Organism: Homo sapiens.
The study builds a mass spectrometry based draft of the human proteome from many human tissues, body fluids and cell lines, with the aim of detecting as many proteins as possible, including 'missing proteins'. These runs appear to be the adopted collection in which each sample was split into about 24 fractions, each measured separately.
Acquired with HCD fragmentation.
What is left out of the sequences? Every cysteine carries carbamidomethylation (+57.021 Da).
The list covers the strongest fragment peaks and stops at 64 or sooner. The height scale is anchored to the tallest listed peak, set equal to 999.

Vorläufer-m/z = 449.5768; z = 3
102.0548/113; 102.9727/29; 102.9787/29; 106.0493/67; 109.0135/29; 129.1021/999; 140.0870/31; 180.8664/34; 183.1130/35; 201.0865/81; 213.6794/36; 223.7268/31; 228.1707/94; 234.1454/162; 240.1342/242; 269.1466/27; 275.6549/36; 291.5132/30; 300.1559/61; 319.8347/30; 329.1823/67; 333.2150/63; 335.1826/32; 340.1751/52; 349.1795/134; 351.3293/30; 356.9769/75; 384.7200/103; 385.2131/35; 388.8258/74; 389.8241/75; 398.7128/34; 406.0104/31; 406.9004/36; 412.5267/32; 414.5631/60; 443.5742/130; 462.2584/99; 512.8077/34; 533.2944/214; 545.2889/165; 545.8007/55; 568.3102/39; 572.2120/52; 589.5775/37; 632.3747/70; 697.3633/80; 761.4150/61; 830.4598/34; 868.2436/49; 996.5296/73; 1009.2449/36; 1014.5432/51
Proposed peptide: EKAEKEVAEVKS (0.99)
Modified residues: none
Molecular formula: C57H99N15O22
Theoretical neutral mass: 1345.7089 Da
Precursor error: -0.3 ppm
Bonds covered: 8 of 11
Species: Homo sapiens
Precursor neutral mass: 1345.709 Da
Residues whose order the peaks leave open: E1-K2, E4-K5, E6-V7
Interpreted peaks: 240.1342: b2-H2O, 533.2944: y5, 545.2889: y10 2+, 234.1454: y2, 349.1795: b6-H2O 2+, 443.5742: p-H2O 3+, 102.0548: a1, 462.2584: y4, 697.3633: b6-H2O, 329.1823: b3, 106.0493: y1, 333.2150: y3, 761.4150: y7, 300.1559: int(EVA), 568.3102: b5-H2O, 398.7128: b7-H2O 2+